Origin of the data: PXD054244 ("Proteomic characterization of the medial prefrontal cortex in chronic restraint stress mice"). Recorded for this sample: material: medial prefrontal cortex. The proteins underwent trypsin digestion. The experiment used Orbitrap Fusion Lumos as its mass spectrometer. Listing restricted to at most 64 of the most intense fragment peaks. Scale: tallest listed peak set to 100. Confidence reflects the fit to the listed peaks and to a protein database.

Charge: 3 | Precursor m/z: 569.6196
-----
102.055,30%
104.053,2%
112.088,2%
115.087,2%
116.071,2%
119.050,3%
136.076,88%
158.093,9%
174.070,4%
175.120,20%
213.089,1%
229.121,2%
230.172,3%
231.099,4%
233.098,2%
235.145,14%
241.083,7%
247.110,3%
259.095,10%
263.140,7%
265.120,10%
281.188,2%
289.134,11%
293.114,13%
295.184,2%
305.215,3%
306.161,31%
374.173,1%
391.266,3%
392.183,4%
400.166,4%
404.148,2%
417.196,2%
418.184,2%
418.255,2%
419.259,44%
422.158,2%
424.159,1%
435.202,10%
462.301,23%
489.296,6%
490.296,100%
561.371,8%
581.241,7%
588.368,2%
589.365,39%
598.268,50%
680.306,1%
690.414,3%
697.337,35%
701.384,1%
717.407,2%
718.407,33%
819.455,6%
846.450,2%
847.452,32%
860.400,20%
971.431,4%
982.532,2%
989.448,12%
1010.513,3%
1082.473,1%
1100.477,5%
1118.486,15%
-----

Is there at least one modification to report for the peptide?
Yes - a TMTpro tag on the N-terminus.

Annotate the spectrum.
b2 at 490.296, immonium Y at 136.076, y4 at 598.268, b1 at 419.259, b3 at 589.365, y5 at 697.337, b4 at 718.407, b5 at 847.452, y2 at 306.161, immonium E at 102.055, a2 at 462.301, y6 at 860.400, y1 at 175.120, y8 at 1118.486, internal YV-CO at 235.145, internal EY at 293.114, y7 at 989.448, y2-NH3 at 289.134, internal EE at 259.095, internal EY-CO at 265.120, y3 at 435.202, y1-NH3 at 158.093, a3 at 561.371, internal YV at 263.140, internal EE-H2O at 241.083, y4-NH3 at 581.241, a5 at 819.455, y8-H2O at 1100.477, y7-H2O at 971.431, internal EE-CO at 231.099, internal EYV at 392.183, a1 at 391.266, a4 at 690.414, b6 at 1010.513, tag ion at 305.215, internal EEY-H2O at 404.148, immonium R-NH3 at 112.088, internal EEY at 422.158, immonium M at 104.053, internal VE at 229.121, y3-H2O at 417.196, internal YEM at 424.159, internal EYV-H2O at 374.173, y5-NH3 at 680.306, b4-NH3 at 701.384

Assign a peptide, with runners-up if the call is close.
[TMTpro]-NAVEEYVYEMR (high)

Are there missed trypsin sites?
None.

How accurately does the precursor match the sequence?
Compared with the calculated m/z (569.6175), the error amounts to +3.7 ppm.